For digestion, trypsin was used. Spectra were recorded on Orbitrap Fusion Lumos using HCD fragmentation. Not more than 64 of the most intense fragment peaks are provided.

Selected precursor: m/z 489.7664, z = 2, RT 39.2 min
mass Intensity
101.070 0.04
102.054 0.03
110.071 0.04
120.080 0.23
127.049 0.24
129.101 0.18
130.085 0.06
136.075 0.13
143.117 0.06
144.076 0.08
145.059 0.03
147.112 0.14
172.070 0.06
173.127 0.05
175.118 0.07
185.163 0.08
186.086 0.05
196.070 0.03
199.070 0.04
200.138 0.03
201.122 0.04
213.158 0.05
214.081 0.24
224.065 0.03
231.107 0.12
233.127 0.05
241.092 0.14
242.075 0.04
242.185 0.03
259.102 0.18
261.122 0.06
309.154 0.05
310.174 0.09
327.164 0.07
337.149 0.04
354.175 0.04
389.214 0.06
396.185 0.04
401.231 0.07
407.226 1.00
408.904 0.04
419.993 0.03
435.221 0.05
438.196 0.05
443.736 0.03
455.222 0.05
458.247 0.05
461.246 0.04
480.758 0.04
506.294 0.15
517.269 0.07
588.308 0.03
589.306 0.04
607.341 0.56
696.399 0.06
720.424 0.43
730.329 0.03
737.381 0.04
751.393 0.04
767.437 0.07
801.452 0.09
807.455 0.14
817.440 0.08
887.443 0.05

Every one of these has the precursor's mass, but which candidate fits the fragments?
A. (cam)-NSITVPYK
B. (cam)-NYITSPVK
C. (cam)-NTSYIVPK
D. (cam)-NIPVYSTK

The answer is (cam)-NSITVPYK, option A. Count the b and y ions that match: 9 for A, 3 for B, 3 for C and 3 for D.

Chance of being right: 90%
Peak assignments: 147.112: y1 +K; 310.174: y2 +Y; 407.226: y3 +P; 506.294: y4 +V; 607.341: y5 +T; 720.424: y6 +I; 807.455: y7 +S; 172.070: b1 +(cam)-N; 259.102: b2 +S; 129.101: y1-H2O; 130.085: y1-NH3; 389.214: y3-H2O; 241.092: b2-H2O; 242.075: b2-NH3; 354.175: b3-H2O; 455.222: b4-H2O; 144.076: a1; 231.107: a2; 480.758: prec-H2O^2+; 173.127: int. SI-CO; 201.122: int. SI; 233.127: int. PY-CO; 261.122: int. PY; 136.075: Imm-Y